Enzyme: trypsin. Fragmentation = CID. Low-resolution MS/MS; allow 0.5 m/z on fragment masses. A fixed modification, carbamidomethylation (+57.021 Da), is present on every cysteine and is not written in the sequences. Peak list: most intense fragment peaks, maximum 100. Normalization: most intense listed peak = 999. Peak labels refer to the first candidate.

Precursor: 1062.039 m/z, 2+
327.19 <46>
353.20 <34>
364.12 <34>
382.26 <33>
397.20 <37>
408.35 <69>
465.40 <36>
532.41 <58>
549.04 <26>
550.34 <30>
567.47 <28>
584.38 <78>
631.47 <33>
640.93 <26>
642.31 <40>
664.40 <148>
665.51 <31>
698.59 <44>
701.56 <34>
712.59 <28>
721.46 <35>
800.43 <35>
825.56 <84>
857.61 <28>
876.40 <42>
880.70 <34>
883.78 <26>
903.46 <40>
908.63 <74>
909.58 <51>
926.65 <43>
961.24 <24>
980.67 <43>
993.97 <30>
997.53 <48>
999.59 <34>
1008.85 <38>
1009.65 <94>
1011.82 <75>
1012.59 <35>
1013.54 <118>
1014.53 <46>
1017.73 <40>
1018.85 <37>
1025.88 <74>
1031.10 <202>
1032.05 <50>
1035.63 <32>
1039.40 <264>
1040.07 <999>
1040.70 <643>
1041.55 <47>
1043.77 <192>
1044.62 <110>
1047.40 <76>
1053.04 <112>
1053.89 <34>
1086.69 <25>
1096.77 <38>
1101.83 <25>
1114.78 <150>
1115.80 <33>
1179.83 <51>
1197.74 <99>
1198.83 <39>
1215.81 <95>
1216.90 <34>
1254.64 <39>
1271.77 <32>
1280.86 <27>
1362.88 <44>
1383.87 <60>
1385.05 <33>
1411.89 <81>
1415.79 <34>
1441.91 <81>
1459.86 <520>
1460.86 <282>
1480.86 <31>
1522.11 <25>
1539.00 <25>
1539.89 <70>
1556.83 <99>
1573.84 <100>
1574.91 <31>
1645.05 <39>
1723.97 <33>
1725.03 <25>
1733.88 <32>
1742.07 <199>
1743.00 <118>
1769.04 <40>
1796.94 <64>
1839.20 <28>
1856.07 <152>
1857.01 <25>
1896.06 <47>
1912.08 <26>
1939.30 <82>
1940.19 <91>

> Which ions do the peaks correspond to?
{"327.19": "y3", "584.38": "y5", "712.59": "y6", "825.56": "y7", "926.65": "y8", "1013.54": "y9", "1114.78": "y10", "1215.81": "y11", "1362.88": "y12", "1459.86": "y13", "1573.84": "y14", "1645.05": "y15", "1742.07": "y16", "1856.07": "y17", "1011.82": "y18(2+)", "382.26": "b3", "550.34": "b5", "664.40": "b6", "1009.65": "b9", "1197.74": "b11", "1411.89": "b13", "1539.89": "b14", "1796.94": "b16", "1939.30": "b18", "567.47": "y5-NH3", "1096.77": "y10-H2O", "1441.91": "y13-H2O", "1556.83": "y14-NH3", "1723.97": "y16-H2O", "532.41": "b5-H2O", "1179.83": "b11-H2O", "1280.86": "b12-H2O", "880.70": "a8", "1383.87": "a13", "1769.04": "a16", "1053.04": "parent-H2O(2+)", "665.51": "b6 isotope", "1014.53": "y9 isotope", "1115.80": "y10 isotope", "1216.90": "y11 isotope", "1460.86": "y13 isotope", "1574.91": "y14 isotope", "1743.00": "y16 isotope", "1857.01": "y17 isotope", "1940.19": "b18 isotope"}

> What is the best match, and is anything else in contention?
TR(+10.01)NPANPFTTSTLQQEAAR(+10.01)
Conf.: 99%

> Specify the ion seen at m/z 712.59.
Assignment for m/z 712.59: y6, i.e. the last 6 residues (QQEAAR), charge 1+.

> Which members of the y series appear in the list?
y3, y5, y6, y7, y8, y9, y10, y11, y12, y13, y14, y15, y16, y17 and y18.

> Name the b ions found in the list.
b3, b5, b6, b9, b11, b13, b14, b16 and b18.